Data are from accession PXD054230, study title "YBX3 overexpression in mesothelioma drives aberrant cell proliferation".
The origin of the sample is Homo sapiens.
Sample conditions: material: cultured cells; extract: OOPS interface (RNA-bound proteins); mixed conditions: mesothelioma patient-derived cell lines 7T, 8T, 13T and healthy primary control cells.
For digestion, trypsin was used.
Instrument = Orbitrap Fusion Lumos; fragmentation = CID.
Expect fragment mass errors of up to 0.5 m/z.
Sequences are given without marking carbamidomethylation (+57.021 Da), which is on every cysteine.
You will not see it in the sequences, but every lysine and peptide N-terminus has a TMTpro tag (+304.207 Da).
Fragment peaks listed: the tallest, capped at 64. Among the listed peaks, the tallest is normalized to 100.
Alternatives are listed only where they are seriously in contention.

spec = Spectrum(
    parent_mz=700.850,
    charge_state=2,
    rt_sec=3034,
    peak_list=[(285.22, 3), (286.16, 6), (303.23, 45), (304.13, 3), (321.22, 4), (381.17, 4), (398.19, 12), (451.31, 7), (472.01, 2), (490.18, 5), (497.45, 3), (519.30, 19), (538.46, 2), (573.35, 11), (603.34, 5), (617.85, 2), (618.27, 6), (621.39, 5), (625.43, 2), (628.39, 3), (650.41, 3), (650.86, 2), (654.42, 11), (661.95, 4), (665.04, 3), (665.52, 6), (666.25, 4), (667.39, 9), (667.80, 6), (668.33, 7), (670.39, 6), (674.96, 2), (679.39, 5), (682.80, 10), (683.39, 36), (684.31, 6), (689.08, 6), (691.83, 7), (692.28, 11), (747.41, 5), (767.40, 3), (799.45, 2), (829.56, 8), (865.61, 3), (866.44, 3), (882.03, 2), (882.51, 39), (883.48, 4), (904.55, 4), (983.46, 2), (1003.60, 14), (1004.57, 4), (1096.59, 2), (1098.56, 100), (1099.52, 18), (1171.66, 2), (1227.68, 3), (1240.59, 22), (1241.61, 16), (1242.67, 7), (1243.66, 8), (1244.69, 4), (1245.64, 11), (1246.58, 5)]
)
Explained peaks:
| m/z | ion |
|---|---|
| 1098.56 | b7 |
| 303.23 | y2 |
| 882.51 | b5 |
| 519.30 | y4 |
| 1099.52 | b7 isotope |
| 654.42 | b3 |
| 286.16 | y2-NH3 |
| 747.41 | y6 |
| 883.48 | b5 isotope |
| 767.40 | b4 |
| 497.45 | a2 |
| 285.22 | y2-H2O |
| 983.46 | b6 |
Call: GYELDTDQR (fairly confident, 95%)
PTMs: only the fixed ones; Chemical formula: C53[13C]7H94N14[15N]2O22; Bonds covered: 5 of 8; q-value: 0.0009; Source protein: Multiple epidermal growth factor-like domains protein 6 (MEGF6, O75095); Residues: 360-368; Taxon: Homo sapiens; Neutral mass: 1399.685 Da; Stretches of unproven order: G1-E3, Q8-R9